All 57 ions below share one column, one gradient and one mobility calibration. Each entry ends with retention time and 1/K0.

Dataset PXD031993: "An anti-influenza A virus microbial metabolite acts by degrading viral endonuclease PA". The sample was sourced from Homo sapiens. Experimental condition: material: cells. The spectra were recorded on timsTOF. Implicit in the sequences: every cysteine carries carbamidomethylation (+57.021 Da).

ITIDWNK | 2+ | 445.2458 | 36.8 min | 0.780
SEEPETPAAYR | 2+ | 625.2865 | 15.8 min | 0.896
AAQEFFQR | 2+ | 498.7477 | 25.4 min | 0.833
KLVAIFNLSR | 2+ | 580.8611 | 49.5 min | 0.928
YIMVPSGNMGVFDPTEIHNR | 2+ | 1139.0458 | 63.7 min | 1.264
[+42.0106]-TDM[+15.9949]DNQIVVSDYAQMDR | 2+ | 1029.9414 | 40.6 min | 1.180
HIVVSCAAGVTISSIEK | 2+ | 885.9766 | 42.6 min | 1.138
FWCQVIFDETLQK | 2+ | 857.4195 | 73.4 min | 1.108
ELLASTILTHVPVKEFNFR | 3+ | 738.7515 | 75.3 min | 0.978
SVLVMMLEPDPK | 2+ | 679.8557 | 66.0 min | 0.974
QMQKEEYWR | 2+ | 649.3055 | 15.3 min | 0.982
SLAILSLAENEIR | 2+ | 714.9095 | 77.8 min | 1.004
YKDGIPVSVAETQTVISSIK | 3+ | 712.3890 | 61.5 min | 0.928
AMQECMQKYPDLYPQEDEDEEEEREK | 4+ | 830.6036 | 34.6 min | 1.007
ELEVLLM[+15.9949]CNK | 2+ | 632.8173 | 43.7 min | 0.942
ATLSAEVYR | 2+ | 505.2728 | 24.0 min | 0.868
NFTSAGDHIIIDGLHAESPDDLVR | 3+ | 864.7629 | 59.2 min | 1.040
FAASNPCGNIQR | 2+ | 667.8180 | 18.0 min | 0.952
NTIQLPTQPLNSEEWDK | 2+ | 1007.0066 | 58.6 min | 1.184
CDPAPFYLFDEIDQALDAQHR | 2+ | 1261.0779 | 88.2 min | 1.299
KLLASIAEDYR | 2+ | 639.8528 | 34.2 min | 0.981
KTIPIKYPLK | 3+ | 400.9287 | 23.9 min | 0.792
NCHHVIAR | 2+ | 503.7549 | 5.3 min | 0.844
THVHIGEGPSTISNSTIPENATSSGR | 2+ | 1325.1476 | 27.1 min | 1.333
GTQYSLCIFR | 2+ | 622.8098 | 53.7 min | 0.945
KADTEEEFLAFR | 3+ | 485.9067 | 44.7 min | 0.784
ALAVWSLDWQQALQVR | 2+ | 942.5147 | 84.3 min | 1.168
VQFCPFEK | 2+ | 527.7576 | 39.7 min | 0.862
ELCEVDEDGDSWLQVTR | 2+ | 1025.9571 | 57.8 min | 1.177
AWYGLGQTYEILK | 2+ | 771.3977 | 68.5 min | 1.044
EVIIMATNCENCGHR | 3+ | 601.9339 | 25.5 min | 0.861
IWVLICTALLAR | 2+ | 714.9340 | 85.0 min | 1.010
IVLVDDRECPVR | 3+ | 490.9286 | 29.2 min | 0.819
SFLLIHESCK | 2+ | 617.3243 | 34.8 min | 0.972
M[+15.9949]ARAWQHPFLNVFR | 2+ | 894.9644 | 57.3 min | 1.143
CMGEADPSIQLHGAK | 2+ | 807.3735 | 23.8 min | 1.063
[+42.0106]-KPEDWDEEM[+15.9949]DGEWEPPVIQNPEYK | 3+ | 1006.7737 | 62.9 min | 1.012
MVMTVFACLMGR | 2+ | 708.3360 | 80.6 min | 0.992
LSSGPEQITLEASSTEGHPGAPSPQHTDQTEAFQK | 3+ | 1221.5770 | 37.0 min | 1.238
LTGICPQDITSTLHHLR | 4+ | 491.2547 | 54.9 min | 0.795
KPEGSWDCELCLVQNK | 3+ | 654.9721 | 43.3 min | 0.915
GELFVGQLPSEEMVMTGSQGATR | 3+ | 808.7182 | 68.8 min | 1.068
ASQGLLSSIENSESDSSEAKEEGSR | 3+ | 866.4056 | 38.8 min | 0.987
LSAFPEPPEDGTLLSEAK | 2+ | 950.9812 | 61.3 min | 1.162
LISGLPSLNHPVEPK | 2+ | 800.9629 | 44.3 min | 1.103
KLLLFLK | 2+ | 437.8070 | 50.1 min | 0.829
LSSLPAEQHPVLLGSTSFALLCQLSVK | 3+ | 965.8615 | 81.8 min | 1.053
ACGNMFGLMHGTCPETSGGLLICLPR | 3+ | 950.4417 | 75.8 min | 1.017
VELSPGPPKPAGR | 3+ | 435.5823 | 17.5 min | 0.790
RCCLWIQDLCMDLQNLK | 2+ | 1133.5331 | 79.7 min | 1.272
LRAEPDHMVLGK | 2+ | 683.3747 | 18.9 min | 0.985
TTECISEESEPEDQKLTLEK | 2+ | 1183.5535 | 29.6 min | 1.262
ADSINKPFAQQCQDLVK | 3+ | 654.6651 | 31.8 min | 0.872
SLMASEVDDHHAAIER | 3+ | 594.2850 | 21.8 min | 0.890
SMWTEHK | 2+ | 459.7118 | 10.4 min | 0.805
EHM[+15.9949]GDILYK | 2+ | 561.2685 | 14.1 min | 0.880
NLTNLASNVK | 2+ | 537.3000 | 28.1 min | 0.892